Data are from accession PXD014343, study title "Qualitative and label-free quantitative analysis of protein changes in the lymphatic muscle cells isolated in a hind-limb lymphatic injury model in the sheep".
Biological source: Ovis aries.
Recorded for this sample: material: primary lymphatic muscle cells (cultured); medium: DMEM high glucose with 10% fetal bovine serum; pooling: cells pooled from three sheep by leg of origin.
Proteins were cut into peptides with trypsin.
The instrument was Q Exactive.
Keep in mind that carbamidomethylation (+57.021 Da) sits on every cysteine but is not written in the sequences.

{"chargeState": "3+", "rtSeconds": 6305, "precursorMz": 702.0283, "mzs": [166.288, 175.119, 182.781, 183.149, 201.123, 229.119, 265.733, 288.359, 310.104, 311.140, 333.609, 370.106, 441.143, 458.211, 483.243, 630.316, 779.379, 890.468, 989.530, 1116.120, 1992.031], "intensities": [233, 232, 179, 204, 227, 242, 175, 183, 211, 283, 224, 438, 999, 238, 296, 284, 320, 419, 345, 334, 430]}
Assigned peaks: 175.119 [y1] | 483.243 [y4] | 630.316 [y5] | 890.468 [y7] | 989.530 [y8]
Leading candidate: ETDLLLDDSLVFLFGNHR
How sure: fairly confident
PTMs: none; Monoisotopic mass: 2103.0637 Da; Error: -0.3 ppm; Intensity explained: 24%; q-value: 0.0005; Neutral mass: 2103.063 Da